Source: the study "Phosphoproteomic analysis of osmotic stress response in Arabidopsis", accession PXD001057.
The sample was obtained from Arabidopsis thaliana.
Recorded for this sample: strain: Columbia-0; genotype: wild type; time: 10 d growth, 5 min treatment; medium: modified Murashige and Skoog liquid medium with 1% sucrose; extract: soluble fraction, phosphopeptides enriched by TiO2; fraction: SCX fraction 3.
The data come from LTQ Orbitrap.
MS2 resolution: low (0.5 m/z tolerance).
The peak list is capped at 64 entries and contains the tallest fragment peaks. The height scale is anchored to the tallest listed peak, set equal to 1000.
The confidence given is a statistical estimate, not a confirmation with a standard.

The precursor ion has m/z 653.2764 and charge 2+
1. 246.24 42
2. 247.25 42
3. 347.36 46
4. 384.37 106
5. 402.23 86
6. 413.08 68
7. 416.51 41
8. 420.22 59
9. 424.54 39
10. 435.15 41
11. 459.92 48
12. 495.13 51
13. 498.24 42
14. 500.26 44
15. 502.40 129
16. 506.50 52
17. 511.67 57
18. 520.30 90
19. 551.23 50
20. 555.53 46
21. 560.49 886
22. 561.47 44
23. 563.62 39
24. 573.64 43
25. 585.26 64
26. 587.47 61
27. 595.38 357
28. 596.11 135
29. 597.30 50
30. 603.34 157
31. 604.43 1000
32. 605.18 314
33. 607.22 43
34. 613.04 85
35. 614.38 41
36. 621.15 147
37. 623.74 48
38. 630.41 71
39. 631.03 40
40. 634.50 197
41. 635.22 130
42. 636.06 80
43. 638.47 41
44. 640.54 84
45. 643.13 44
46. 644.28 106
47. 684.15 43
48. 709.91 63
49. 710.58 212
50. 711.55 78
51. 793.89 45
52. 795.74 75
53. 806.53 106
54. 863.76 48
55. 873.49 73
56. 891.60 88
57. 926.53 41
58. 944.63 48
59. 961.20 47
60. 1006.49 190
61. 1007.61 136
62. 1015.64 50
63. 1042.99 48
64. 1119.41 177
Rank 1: SVLDT(ph)PLSS(ph)AR, moderate; else SVLDT(ph)PLS(ph)SAR, very weak; else S(ph)VLDTPLSS(ph)AR, very weak
Measured neutral mass: 1304.538 Da
Ion assignments, assuming the first:
1. 246.24 42 y(2)
2. 247.25 42 unassigned
3. 347.36 46 unassigned
4. 384.37 106 unassigned
5. 402.23 86 y(4)-H3PO4
6. 413.08 68 y(3)
7. 416.51 41 unassigned
8. 420.22 59 unassigned
9. 424.54 39 unassigned
10. 435.15 41 unassigned
11. 459.92 48 unassigned
12. 495.13 51 unassigned
13. 498.24 42 b(5)-H3PO4
14. 500.26 44 y(4)
15. 502.40 129 unassigned
16. 506.50 52 unassigned
17. 511.67 57 unassigned
18. 520.30 90 unassigned
19. 551.23 50 unassigned
20. 555.53 46 unassigned
21. 560.49 886 y(9)^2
22. 561.47 44 unassigned
23. 563.62 39 unassigned
24. 573.64 43 unassigned
25. 585.26 64 unassigned
26. 587.47 61 unassigned
27. 595.38 357 b(6)-H3PO4
28. 596.11 135 unassigned
29. 597.30 50 unassigned
30. 603.34 157 unassigned
31. 604.43 1000 precursor-H3PO4^2
32. 605.18 314 unassigned
33. 607.22 43 unassigned
34. 613.04 85 unassigned
35. 614.38 41 unassigned
36. 621.15 147 unassigned
37. 623.74 48 unassigned
38. 630.41 71 unassigned
39. 631.03 40 unassigned
40. 634.50 197 unassigned
41. 635.22 130 unassigned
42. 636.06 80 unassigned
43. 638.47 41 unassigned
44. 640.54 84 unassigned
45. 643.13 44 unassigned
46. 644.28 106 precursor-H2O^2
47. 684.15 43 unassigned
48. 709.91 63 unassigned
49. 710.58 212 y(6)
50. 711.55 78 y(6) isotope
51. 793.89 45 unassigned
52. 795.74 75 unassigned
53. 806.53 106 b(7)
54. 863.76 48 unassigned
55. 873.49 73 y(7)-H2O
56. 891.60 88 y(7)
57. 926.53 41 unassigned
58. 944.63 48 unassigned
59. 961.20 47 unassigned
60. 1006.49 190 y(8)
61. 1007.61 136 y(8) isotope
62. 1015.64 50 unassigned
63. 1042.99 48 unassigned
64. 1119.41 177 y(9)